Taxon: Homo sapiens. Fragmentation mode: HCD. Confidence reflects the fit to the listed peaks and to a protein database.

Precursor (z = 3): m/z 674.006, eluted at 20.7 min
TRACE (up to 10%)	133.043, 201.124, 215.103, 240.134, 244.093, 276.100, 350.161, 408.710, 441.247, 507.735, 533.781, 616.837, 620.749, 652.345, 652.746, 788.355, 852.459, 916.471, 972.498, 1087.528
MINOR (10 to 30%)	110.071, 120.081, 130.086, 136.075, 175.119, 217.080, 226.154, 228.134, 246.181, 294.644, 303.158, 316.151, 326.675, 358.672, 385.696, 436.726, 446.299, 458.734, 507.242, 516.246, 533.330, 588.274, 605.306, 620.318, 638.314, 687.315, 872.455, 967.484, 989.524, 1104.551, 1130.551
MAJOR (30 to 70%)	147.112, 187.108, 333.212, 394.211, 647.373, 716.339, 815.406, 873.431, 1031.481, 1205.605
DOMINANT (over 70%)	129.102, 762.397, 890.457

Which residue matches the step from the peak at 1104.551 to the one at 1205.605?
The residue mass of threonine (T) is 101.048, which matches the gap of 101.054.

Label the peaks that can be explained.
129.10  y1-H2O+
130.09  y1-NH3+
147.11  y1+
187.11  internal-SV
201.12  internal-VT
215.10  internal-DV
217.08  internal-TD
226.15  b2+
228.13  internal-QV
244.09  internal-QD
246.18  y2+
276.10  internal-QM(ox)
294.64  b5++
316.15  internal-VTD
333.21  y3+
350.16  b6-NH3++
358.67  b6++
436.73  y8-H2O++
441.25  b4+
446.30  y4+
458.73  b8++
507.24  b9-H2O++
507.74  b9-NH3++
516.25  b9++
533.33  y5+
588.27  b5+
647.37  y6+
652.35  b6-CH4SO+
687.32  b12++
716.34  b6+
762.40  y7+
815.41  b7+
852.46  b8-CH4SO+
872.46  y8-H2O+
873.43  y8-NH3+
890.46  y8+
967.48  b9-CH4SO+
972.50  y9-NH3+
989.52  y9+
1031.48  b9+
1087.53  y10-NH3+
1104.55  y10+
1130.55  b10+
1205.61  y11+

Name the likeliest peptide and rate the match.
KPSQM(ox)QVTDVQDNSISVK - 0.99